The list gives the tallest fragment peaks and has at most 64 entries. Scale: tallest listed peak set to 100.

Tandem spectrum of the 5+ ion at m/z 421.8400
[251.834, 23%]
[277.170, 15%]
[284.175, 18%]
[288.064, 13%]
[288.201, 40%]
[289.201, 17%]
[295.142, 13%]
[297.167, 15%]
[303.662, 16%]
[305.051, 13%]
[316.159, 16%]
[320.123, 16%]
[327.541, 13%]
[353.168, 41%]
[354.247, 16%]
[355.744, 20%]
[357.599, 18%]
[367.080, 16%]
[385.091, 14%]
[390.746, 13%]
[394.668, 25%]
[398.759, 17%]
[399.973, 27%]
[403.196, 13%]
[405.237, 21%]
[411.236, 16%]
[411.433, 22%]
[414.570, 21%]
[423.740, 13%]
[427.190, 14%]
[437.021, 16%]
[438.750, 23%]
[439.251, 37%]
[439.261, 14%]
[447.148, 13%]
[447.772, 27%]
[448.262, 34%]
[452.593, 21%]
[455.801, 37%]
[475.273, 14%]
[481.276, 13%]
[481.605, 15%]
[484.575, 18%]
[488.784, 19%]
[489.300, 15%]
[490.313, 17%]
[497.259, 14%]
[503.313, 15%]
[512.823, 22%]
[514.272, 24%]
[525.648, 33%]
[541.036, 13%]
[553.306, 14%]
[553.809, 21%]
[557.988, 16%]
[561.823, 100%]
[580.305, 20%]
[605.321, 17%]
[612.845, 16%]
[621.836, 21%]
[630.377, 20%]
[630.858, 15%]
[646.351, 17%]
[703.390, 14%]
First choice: ERRKPLNIDHLSDDKLR, probability 0.90
Calculated monoisotopic mass: 2104.1501 Da | Precursor mass error: +6.4 ppm | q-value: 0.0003 | Species: Mus musculus | Order taken from the database: E1-L6, I8-D9, L11-S12, D13-K15, L16-R17
Annotated peaks:
y2	288.20
y5	646.35
y7^2	423.74
b6^2	390.75
b7^2	447.77
b9^2	561.82
b7-NH3^2	439.25
b9-NH3^2	553.31
b10-NH3^2	621.84

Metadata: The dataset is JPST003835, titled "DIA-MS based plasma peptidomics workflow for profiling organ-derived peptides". The sample was sourced from Mus musculus. Experimental condition: material: muscle; extract: endogenous peptide extract. Enzyme field: none; sample not digested. For these measurements the instrument was timsTOF HT.